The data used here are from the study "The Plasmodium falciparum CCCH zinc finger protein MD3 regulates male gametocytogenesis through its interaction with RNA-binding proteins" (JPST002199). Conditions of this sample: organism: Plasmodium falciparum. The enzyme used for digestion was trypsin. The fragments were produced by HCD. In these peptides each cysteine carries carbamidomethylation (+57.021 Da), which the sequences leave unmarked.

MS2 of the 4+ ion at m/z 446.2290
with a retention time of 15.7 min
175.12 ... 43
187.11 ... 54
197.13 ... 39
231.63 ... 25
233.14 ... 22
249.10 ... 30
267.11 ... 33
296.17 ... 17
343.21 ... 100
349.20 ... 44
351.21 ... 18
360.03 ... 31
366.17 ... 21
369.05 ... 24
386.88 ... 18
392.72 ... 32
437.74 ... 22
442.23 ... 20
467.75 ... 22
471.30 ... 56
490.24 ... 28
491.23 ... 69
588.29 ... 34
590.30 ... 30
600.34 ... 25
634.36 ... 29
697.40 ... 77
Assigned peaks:
y1+ 175.12
y6+++ 233.14
internal EH-H2O 249.10
internal EH 267.11
y3+ 343.21
y6++ 349.20
internal EHV 366.17
y7++ 392.72
y4+ 471.30
b4-H2O+ 490.24
b4-NH3+ 491.23
y10++ 588.29
b5-NH3+ 590.30
y5+ 600.34
y6+ 697.40
Peptide call: QIEHVYNNSPEKPAR
How sure: 99%
Alternatives: none in contention
PTMs: none; Molecular formula: C77H120N24O25; Precursor error: +0.7 ppm; Share of listed intensity explained: 67%; Observed mass: 1780.887 Da